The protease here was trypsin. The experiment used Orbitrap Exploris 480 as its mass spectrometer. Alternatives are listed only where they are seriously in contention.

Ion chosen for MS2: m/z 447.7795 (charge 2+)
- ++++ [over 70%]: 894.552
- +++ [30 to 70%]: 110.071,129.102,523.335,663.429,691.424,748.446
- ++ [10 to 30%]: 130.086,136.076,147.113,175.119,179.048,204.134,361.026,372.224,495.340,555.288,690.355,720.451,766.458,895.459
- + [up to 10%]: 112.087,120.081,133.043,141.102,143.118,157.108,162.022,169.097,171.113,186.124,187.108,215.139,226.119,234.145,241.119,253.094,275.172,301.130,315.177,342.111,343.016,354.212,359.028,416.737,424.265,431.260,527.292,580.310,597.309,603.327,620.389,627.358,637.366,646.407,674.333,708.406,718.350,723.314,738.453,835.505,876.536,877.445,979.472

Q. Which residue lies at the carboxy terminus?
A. K = lysine.

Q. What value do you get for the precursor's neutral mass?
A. Using (m/z − 1.00728) × 2, the mass is 893.544 Da.

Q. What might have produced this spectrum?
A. RPLGVPAGK
ID confidence: 99%
Other contenders: nothing close

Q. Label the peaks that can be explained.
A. parent 894.552, b5 523.335, y1-H2O 129.102, b8 748.446, a7 663.429, b7 691.424, a5 495.340, y2 204.134, y1 147.113, y4 372.224, y1-NH3 130.086, a8 720.451, b4 424.265, y2-H2O 186.124, b6 620.389, y2-NH3 187.108, int PAG 226.119, y8 738.453, y4-H2O 354.212, y3 275.172, R-NH3 immonium 112.087

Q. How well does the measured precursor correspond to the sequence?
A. A theoretical m/z of 447.7796 puts the error at -0.3 ppm.